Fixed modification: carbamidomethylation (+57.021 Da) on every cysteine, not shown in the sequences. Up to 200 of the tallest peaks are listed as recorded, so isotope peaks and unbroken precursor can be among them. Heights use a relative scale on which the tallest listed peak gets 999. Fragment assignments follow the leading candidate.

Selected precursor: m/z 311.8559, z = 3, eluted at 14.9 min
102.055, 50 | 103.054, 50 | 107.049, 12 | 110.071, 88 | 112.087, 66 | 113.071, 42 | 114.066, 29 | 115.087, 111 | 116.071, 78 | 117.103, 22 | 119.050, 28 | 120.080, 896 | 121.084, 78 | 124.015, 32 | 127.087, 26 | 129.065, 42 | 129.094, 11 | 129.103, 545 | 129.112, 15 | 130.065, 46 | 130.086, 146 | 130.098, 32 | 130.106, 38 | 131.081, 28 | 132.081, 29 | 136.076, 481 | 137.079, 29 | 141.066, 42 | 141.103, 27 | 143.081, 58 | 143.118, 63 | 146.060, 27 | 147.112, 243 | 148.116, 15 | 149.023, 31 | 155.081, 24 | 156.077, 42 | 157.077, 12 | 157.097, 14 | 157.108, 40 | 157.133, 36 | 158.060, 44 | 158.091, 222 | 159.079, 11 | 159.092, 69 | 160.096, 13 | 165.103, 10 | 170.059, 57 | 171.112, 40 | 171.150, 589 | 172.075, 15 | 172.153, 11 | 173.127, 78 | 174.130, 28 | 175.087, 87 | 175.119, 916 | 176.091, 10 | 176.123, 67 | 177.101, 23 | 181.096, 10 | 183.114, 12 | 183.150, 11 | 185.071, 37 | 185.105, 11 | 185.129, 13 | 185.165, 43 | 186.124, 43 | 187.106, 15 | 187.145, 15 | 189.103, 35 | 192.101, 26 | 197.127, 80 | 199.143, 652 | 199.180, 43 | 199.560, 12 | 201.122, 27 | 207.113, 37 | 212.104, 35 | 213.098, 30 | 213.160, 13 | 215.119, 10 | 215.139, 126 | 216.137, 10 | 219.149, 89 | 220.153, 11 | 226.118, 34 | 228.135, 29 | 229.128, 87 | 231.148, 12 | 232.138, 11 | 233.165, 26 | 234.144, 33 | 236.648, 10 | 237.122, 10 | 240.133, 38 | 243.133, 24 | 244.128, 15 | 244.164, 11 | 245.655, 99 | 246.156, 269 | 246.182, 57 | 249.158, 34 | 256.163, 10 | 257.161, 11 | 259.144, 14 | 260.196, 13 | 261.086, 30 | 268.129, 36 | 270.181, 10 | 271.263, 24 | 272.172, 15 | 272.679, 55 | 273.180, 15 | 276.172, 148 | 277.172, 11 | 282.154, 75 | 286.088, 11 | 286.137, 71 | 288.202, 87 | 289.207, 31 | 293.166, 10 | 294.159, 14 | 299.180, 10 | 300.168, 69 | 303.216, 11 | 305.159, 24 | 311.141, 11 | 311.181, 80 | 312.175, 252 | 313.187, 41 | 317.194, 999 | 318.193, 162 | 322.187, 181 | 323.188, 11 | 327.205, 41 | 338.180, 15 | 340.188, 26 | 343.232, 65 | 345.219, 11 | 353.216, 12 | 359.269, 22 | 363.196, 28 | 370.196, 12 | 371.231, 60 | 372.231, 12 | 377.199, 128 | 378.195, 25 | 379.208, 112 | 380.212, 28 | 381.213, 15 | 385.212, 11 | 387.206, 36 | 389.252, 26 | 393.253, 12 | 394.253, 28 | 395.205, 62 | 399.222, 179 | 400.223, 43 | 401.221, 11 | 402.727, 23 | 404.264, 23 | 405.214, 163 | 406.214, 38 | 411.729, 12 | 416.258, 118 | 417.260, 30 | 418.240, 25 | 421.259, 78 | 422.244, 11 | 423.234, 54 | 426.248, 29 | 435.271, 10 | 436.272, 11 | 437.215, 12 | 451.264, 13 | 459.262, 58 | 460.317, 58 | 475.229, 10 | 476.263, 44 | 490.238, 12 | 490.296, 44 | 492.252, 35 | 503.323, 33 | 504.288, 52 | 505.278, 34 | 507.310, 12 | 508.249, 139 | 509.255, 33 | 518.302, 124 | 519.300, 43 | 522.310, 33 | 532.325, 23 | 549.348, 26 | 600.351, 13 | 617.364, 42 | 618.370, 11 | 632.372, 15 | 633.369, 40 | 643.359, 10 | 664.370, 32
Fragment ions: 175.119 y1 +R, 246.156 y2 +A, 317.194 y3 +A, 416.258 y4 +V, 276.172 b2 +FK, 405.214 b3 +E, 518.302 b4 +I, 617.364 b5 +V, 157.108 y1-H2O, 158.091 y1-NH3, 229.128 y2-NH3, 300.168 y3-NH3, 259.144 b2-NH3, 387.206 b3-H2O, 353.216 KEI-H2O internal, 371.231 KEI internal, 102.055 E immonium, 112.087 R-NH3 immonium, 120.080 F immonium, 129.112 R immonium, 121.084 F immonium isotope, 176.123 y1 isotope, 372.231 KEI internal isotope, 406.214 b3 isotope, 417.260 y4 isotope, 519.300 b4 isotope, 618.370 b5 isotope
Putative IDs:
1) FKEIVAAR 0.99
Modified residues: none | Elemental formula: C43H72N12O11 | Monoisotopic mass: 932.5444 Da | Bond coverage: 6 of 7 | Precursor neutral mass: 932.546 Da | Order taken from the database: F1-K2

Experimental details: In terms of species, the sample is from Arabidopsis thaliana. The study asks how heat stress changes the nuclear proteome of Arabidopsis seedlings. Nuclei were isolated from 15-day-old Col-0 seedlings at 22 °C, after 37 °C for 4 h or 24 h, and after 24 h recovery at 22 °C, with three biological replicates each, and analysed by label-free quantification. Percoll-gradient nuclei isolation from seedlings; nuclear proteins stacked in SDS-PAGE gel, in-gel trypsin digestion; nanoAcquity nanoLC coupled to Q Exactive Plus, data-dependent acquisition, label-free XIC quantification (Proline). Sample conditions: strain: Col-0; material: seedling nuclei; time: 15-day-old seedlings; medium: MS medium with 1% sucrose; extract: nuclear protein extract. The digestion used trypsin. Run on Q Exactive Plus.